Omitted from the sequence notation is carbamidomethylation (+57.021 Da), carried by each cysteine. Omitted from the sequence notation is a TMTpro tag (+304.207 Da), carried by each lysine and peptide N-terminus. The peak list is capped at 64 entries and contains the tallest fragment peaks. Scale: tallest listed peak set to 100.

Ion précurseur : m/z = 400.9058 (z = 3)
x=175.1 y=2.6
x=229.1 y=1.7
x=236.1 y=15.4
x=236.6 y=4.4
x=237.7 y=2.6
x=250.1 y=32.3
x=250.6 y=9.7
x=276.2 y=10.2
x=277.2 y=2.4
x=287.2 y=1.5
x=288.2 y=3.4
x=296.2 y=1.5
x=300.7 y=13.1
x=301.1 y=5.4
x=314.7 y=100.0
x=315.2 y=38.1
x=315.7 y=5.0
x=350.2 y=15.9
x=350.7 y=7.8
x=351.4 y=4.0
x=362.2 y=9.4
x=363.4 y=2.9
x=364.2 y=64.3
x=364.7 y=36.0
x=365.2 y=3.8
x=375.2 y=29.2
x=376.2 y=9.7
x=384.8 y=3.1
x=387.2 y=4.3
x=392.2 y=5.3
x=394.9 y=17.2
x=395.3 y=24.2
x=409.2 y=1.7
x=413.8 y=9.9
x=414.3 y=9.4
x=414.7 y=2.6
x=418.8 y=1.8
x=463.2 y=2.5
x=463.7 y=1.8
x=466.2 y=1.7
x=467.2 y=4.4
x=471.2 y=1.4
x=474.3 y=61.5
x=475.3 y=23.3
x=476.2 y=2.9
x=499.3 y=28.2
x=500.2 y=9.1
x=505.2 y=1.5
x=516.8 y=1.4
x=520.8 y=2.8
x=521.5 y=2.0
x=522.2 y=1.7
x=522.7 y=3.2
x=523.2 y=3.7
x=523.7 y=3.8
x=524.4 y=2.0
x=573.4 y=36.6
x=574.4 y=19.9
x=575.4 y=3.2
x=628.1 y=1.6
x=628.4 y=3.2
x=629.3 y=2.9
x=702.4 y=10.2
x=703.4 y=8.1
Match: GHEVVVTR
ID confidence: 99%
Other candidates: nothing close
Mods: only the fixed ones; Formula: C46[13C]7H90N14[15N]2O15; Theoretical neutral mass: 1199.6947 Da; Precursor mass error: +0.7 ppm; Intensity explained: 58%; Bonds covered: 7 of 7; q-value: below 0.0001; Measured neutral mass: 1199.696 Da; Order taken from the database: none
Fragment assignments: b3^2 (314.7) | b4^2 (364.2) | y4 (474.3) | y5 (573.4) | b2^2 (250.1) | y3 (375.2) | b2 (499.3) | y4 iso1 (475.3) | y2 (276.2) | y6 (702.4) | b5^2 (413.8) | y3 iso1 (376.2) | b1 (362.2) | b2 iso1 (500.2) | b3 (628.4) | y1 (175.1)

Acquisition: The material is from Streptomyces formicae. Experimental condition: material: whole-cell biomass; medium: SFM agar; time: 5 days growth. The digesting enzyme was trypsin. Setup: Orbitrap Eclipse, CID. MS2 resolution: low (0.5 m/z tolerance).